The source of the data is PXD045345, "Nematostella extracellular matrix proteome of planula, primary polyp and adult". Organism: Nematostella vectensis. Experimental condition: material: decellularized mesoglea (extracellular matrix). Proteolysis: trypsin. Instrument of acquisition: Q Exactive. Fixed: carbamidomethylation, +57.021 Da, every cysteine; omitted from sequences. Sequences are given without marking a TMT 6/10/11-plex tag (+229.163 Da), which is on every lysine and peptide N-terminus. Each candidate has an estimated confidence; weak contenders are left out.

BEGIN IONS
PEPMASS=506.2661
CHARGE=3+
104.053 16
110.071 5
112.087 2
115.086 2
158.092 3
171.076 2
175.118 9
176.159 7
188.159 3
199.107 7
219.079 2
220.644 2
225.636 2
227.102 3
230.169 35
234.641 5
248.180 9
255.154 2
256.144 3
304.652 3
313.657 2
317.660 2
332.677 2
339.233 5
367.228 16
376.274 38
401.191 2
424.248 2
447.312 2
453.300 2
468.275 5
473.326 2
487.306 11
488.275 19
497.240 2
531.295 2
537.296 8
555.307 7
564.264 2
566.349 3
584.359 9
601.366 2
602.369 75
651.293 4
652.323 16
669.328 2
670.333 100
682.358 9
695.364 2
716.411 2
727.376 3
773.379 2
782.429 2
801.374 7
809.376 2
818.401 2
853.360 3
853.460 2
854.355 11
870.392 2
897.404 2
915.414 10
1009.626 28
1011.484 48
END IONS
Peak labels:
m/z 376.274: y1 +K
m/z 602.369: y3 +PE
m/z 716.411: y4 +N
m/z 367.228: b1 +H
m/z 468.275: b2 +T
m/z 234.641: b2^2+
m/z 555.307: b3 +S
m/z 670.333: b4 +D
m/z 801.374: b5 +M
m/z 401.191: b5^2+
m/z 915.414: b6 +N
m/z 487.306: y2-H2O
m/z 584.359: y3-H2O
m/z 225.636: b2-H2O^2+
m/z 537.296: b3-H2O
m/z 652.323: b4-H2O
m/z 897.404: b6-H2O
m/z 339.233: a1
m/z 773.379: a5
m/z 199.107: int. PE-CO
m/z 227.102: int. PE
m/z 104.053: immonium M
m/z 110.071: immonium H
m/z 230.169: whole tag
Possible peptides:
1. HTSDMNPEK	0.99
Calculated monoisotopic mass: 1515.7757 Da; Mass error: +0.5 ppm; Matched intensity: 65%; Backbone bonds with an ion: 7 of 8; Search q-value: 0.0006; Precursor neutral mass: 1515.776 Da